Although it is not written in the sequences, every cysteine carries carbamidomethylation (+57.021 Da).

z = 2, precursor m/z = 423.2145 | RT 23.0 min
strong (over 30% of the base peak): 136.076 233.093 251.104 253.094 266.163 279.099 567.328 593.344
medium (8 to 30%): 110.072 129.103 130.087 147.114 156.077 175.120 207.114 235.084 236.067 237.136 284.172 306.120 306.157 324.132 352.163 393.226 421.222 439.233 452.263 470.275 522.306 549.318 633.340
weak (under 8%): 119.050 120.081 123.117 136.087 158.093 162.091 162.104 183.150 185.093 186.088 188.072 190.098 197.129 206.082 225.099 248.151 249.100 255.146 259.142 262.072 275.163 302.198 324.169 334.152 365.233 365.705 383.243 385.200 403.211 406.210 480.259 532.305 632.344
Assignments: 147.114: y1 +K | 284.172: y2 +H | 383.243: y3 +V | 470.275: y4 +S | 567.328: y5 +P | 279.099: b2 +YD | 129.103: y1-18 | 130.087: y1-17 | 266.163: y2-18 | 365.233: y3-18 | 452.263: y4-18 | 549.318: y5-18 | 275.163: y5-18^2 | 251.104: a2 | 306.157: int SVH-18 | 324.169: int SVH | 421.222: int PSVH | 110.072: imm. H | 136.076: imm. Y
Leading candidate: YDPSVHK
Chance of being right: 99%
Modified residues: none | Chemical formula: C38H56N10O12 | Precursor mass error: +7.7 ppm | Cleavages seen: 5 of 6 | Source protein: Merlin (NF2, P35240) | Protein positions: 153-159 | Organism: Homo sapiens | Residues whose order the peaks leave open: Y1-D2

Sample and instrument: Taxon: Homo sapiens. Ion dissociation was performed by HCD.